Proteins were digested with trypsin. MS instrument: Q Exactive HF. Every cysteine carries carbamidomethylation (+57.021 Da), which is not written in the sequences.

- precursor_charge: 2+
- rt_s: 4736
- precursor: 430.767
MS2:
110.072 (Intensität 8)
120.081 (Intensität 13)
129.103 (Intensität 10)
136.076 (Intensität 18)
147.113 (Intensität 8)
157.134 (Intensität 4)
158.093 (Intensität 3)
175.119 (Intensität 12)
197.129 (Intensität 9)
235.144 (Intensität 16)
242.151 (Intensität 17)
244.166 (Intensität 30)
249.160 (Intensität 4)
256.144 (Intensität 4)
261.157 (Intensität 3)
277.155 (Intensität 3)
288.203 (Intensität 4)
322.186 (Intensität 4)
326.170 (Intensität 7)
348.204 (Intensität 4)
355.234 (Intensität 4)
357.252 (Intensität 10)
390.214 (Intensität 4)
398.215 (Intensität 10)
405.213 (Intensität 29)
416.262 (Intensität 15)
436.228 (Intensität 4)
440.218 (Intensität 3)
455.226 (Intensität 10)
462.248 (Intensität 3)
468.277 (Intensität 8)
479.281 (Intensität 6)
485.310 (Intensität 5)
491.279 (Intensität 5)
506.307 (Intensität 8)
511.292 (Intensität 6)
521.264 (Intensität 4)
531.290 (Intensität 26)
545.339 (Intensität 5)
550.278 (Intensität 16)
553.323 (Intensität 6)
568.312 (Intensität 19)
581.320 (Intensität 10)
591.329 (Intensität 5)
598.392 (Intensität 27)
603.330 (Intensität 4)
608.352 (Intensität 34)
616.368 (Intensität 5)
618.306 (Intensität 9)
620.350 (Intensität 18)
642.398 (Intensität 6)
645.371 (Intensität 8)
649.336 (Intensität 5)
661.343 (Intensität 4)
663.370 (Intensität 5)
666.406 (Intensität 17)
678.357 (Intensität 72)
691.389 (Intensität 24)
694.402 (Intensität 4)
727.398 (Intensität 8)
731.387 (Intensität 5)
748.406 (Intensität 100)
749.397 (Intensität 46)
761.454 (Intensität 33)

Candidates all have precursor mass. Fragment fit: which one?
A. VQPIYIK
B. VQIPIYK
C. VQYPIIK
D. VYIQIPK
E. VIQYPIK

Answer: D

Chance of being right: 99%
Peaks accounted for: 761.454 [y(6)]; 244.166 [y(2)]; 598.392 [y(5)]; 136.076 [imm. Y]; 235.144 [a(2)]; 357.252 [y(3)]; 129.103 [y(1)-H2O]; 147.113 [y(1)]; 485.310 [y(4)]
Apparently also in the isolation window: KNPDLVVLVHPLHNK, charge 4, m/z 431.51; its peaks: 261.157 [y(2)]; 398.215 [y(3)]; 455.226 [b(4)]; 568.312 [b(5)]; 608.352 [y(5)]